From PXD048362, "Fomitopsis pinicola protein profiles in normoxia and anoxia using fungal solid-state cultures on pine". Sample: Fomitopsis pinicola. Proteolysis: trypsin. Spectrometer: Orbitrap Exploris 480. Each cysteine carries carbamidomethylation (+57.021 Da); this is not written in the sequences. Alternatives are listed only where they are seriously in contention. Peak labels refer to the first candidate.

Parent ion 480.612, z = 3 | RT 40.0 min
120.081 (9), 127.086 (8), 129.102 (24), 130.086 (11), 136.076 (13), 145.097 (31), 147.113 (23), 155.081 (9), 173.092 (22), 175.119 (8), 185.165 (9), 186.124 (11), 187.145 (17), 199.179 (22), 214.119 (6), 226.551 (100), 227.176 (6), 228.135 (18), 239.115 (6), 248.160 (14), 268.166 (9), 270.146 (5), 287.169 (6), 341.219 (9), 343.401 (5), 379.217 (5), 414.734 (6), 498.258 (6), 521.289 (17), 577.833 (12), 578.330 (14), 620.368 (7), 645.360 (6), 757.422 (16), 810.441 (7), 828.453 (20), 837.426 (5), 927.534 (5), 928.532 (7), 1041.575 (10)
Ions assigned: 129.102: y1-H2O | 130.086: y1-NH3 | 145.097: a2 | 147.113: y1 | 155.081: b2-H2O | 173.092: b2 | 186.124: internal NV-CO | 199.179: internal LI-CO | 214.119: internal NV | 227.176: internal LI | 228.135: internal IN | 239.115: internal HT | 248.160: y2 | 268.166: b3-H2O | 341.219: internal LIN | 379.217: y7(2+) | 414.734: y8(2+) | 521.289: y10(2+) | 577.833: y11(2+) | 578.330: y11(2+) iso1 | 620.368: y6 | 757.422: y7 | 810.441: y8-H2O | 828.453: y8 | 927.534: y9 | 1041.575: y10
Possible peptides:
- ATLINVAHTSLATK (0.99)
Chemical formula: C63H110N18O20 | Monoisotopic mass: 1438.8144 Da | Matched intensity: 63% | Bonds covered: 9 of 13 | Neutral mass: 1438.814 Da